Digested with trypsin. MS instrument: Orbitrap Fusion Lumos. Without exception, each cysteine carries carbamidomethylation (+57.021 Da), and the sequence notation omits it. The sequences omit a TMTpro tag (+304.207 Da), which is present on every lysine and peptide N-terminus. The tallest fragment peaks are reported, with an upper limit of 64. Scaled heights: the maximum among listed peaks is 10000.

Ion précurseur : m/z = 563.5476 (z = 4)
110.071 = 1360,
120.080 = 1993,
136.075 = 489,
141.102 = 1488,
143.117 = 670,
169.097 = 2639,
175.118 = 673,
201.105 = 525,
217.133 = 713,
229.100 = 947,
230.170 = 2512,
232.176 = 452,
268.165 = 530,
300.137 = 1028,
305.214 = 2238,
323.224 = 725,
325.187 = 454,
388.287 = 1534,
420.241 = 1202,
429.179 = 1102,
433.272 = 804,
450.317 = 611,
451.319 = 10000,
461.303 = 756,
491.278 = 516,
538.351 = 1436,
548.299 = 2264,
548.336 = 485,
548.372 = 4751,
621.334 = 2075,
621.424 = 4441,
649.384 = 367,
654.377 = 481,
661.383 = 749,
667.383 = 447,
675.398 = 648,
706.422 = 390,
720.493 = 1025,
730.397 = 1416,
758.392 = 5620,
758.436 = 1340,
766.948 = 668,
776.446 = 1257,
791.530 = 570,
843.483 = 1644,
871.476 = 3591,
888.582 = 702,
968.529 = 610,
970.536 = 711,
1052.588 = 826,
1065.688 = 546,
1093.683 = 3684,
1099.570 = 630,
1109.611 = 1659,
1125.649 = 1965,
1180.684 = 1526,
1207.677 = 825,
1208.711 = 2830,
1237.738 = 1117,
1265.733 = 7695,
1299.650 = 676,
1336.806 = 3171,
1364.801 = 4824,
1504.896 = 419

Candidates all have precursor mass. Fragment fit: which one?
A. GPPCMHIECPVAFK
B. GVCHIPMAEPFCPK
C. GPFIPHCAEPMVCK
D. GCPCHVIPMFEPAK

Candidate B.

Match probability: 0.99
Fragment ions: {"110.071": "imm(H)", "120.080": "imm(F)", "300.137": "PMA internal", "305.214": "tag ion", "429.179": "PMAE internal", "451.319": "y1", "461.303": "b2", "548.372": "y2", "621.334": "b3", "730.397": "a4", "758.392": "b4", "843.483": "a5", "871.476": "b5", "968.529": "b6", "1099.570": "b7", "1299.650": "b9"}